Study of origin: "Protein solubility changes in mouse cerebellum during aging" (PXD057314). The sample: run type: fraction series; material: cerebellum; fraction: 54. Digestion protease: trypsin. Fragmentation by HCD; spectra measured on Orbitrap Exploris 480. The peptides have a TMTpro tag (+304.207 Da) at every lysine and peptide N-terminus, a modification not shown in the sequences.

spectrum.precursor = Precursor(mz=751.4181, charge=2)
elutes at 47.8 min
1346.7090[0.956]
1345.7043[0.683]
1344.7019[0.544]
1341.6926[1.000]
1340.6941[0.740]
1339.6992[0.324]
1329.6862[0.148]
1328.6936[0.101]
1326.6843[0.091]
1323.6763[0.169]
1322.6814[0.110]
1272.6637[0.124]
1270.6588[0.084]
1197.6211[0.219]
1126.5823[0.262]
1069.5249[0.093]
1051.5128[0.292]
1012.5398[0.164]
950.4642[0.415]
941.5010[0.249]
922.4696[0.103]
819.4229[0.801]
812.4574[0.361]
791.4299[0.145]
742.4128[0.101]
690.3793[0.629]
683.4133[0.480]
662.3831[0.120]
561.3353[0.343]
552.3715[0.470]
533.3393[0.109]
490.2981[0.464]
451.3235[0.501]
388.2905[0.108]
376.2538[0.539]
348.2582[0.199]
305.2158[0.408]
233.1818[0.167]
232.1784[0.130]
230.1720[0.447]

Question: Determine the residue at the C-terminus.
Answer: Residue: lysine (K).

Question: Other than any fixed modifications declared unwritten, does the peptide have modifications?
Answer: No, nothing to report.

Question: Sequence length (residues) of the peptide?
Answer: 8 amino acid residues.

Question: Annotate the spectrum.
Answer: 305.2158: cleaved tag, 348.2582: a1+, 376.2538: b1+, 451.3235: y1+, 490.2981: b2+, 533.3393: a3+, 552.3715: y2+, 561.3353: b3+, 662.3831: a4+, 683.4133: y3+, 690.3793: b4+, 742.4128: parent-H2O++, 791.4299: a5+, 812.4574: y4+, 819.4229: b5+, 922.4696: a6+, 941.5010: y5+, 950.4642: b6+, 1012.5398: y6+, 1051.5128: b7+, 1126.5823: y7+

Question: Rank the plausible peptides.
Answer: ANAEEMTK - confident